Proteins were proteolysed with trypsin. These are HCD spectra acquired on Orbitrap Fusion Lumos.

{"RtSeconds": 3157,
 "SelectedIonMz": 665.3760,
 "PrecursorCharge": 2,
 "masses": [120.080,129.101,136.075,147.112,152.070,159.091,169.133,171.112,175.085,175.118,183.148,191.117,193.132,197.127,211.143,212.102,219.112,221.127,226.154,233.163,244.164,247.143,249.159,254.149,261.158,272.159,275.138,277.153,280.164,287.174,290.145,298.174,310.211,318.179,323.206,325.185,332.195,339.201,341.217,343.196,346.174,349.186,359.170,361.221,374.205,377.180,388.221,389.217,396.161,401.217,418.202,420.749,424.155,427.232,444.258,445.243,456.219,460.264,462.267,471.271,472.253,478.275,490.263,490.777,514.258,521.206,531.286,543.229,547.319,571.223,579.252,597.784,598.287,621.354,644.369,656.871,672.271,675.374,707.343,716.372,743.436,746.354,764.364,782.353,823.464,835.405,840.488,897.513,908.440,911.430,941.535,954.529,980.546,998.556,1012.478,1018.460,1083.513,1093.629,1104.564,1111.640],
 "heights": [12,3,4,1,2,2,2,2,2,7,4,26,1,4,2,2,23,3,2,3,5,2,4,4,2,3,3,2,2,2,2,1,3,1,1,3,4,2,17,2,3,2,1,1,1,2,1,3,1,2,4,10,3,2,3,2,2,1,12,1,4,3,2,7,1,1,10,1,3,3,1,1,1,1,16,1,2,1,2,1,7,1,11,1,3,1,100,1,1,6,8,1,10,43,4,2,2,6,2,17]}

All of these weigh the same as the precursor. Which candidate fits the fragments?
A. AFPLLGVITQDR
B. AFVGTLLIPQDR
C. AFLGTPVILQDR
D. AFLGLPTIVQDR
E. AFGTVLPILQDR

AFLGTPVILQDR, listed as C.

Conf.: 0.99
Marked peaks:
y_1: 175.12
y_2: 290.15
y_3: 418.20
y_4: 531.29
y_5: 644.37
y_6: 743.44
y_7: 840.49
y_7++: 420.75
y_8: 941.54
y_8++: 471.27
y_9: 998.56
y_10: 1111.64
b_2: 219.11
b_3: 332.20
b_4: 389.22
b_5: 490.26
y_4-NH3: 514.26
y_7-NH3: 823.46
y_8-H2O++: 462.27
y_9-H2O: 980.55
y_9-H2O++: 490.78
y_10-H2O: 1093.63
y_10-H2O++: 547.32
b_5-H2O: 472.25
a_2: 191.12
a_4: 361.22
internal-PV-CO: 169.13
internal-LG: 171.11
internal-PV: 197.13
internal-FL-CO: 233.16
internal-LGT-H2O: 254.15
internal-FL: 261.16
internal-LGT: 272.16
internal-TPV-H2O: 280.16
internal-TPV: 298.17
internal-PVI: 310.21
internal-FLG: 318.18
immonium F: 120.08